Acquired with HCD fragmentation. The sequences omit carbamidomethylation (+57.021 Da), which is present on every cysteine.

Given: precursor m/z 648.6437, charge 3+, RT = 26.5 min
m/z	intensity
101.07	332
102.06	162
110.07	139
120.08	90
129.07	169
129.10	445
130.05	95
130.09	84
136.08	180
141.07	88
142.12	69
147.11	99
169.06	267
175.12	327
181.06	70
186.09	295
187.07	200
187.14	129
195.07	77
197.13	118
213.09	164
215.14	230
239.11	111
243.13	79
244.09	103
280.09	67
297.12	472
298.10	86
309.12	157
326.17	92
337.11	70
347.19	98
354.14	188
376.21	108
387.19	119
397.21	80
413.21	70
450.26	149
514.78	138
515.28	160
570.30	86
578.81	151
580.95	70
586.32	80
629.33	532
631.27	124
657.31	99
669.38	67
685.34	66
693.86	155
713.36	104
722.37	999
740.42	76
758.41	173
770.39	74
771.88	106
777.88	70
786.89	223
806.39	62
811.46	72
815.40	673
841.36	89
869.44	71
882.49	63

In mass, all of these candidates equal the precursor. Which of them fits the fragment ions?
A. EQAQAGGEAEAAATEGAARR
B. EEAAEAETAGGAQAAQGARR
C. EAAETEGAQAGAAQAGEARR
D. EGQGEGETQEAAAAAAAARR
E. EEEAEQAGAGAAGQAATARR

Chosen: D (EGQGEGETQEAAAAAAAARR). Looking at matched b and y ions, we get 1 for A, 1 for B, 1 for C, 10 for D and 2 for E.

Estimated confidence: confident
Peaks accounted for:
imm Q	101.07
a(1)	102.06
b(2)-H2O	169.06
y(1)	175.12
internal-GQ	186.09
b(2)	187.07
internal-GEG	244.09
b(3)-H2O	297.12
b(4)-H2O	354.14
y(10)++	450.26
y(11)++	514.78
y(11)++ iso1	515.28
y(12)-NH3++	570.30
y(12)++	578.81
y(13)++	629.33
y(7)-NH3	669.38
y(14)-NH3++	685.34
y(14)++	693.86
y(15)-H2O++	713.36
y(15)++	722.37
y(8)-NH3	740.42
y(16)-H2O++	777.88
y(16)++	786.89
y(17)-H2O++	806.39
y(17)++	815.40
y(10)-NH3	882.49